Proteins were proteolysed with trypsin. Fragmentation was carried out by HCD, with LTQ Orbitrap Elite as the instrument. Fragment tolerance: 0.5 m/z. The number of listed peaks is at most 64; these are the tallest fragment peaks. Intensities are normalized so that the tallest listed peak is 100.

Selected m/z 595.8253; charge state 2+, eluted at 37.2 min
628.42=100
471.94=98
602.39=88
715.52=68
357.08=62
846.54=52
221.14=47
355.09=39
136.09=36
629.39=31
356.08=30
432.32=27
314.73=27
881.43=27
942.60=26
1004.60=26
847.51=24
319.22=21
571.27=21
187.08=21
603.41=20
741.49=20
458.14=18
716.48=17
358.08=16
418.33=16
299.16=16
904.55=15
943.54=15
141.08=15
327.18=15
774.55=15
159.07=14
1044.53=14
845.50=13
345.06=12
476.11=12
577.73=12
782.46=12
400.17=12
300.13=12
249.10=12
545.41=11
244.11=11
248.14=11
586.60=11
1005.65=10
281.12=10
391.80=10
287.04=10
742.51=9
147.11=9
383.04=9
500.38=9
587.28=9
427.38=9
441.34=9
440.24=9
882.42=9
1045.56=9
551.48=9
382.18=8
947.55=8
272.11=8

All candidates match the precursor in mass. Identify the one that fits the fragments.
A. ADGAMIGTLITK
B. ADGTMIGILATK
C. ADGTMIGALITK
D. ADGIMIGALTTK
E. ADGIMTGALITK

Chosen: B (ADGTMIGILATK). b and y ions matched in the spectrum: 9 for A, 17 for B, 15 for C, 9 for D and 11 for E.

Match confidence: high, 99%
Interpreted peaks: {"y_1": 147.11, "a_2": 159.07, "b_2": 187.08, "b_3": 244.11, "y_2": 248.14, "y_3": 319.22, "b_4-H2O": 327.18, "b_4": 345.06, "y_4": 432.32, "b_5-H2O": 458.14, "b_5": 476.11, "y_5": 545.41, "b_6-H2O": 571.27, "y_6": 602.39, "y_6 isotope": 603.41, "y_7": 715.52, "y_7 isotope": 716.48, "y_8": 846.54, "y_8 isotope": 847.51, "y_9": 947.55, "y_10": 1004.60, "y_10 isotope": 1005.65, "b_11": 1044.53, "b_11 isotope": 1045.56}